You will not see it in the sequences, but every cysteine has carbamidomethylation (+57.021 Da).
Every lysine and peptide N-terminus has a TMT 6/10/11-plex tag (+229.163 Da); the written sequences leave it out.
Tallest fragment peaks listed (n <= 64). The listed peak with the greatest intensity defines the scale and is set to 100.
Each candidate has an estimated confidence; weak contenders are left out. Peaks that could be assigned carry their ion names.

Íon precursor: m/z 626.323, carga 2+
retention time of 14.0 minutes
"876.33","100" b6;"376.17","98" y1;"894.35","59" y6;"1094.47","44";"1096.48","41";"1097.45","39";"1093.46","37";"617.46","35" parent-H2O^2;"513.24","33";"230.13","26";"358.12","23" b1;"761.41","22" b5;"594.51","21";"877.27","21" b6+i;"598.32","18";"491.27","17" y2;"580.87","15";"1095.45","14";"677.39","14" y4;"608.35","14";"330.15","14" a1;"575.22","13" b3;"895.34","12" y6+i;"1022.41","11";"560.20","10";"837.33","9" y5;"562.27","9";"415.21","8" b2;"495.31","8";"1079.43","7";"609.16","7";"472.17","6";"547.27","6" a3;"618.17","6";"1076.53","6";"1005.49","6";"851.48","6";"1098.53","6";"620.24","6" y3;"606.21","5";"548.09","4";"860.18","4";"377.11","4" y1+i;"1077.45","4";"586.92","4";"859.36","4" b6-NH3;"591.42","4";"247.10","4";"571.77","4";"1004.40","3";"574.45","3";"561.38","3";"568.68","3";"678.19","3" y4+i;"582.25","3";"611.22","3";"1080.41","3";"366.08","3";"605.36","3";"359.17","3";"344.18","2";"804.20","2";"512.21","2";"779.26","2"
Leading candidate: QGCGEDK [0.99]
Mods: only the fixed ones; Elemental formula: C45[13C]8H88N12[15N]2O18S; Monoisotopic mass: 1250.6331 Da; Protein: Integrin alpha-7 (Itga7, A0A8V5L190); Order taken from the database: none

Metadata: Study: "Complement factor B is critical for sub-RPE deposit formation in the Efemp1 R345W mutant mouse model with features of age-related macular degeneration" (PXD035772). Sample species: Mus musculus. Digested with trypsin. Fragmentation was carried out by CID, with Orbitrap Fusion Lumos as the instrument. Fragments were measured at unit resolution, so match them within 0.5 m/z.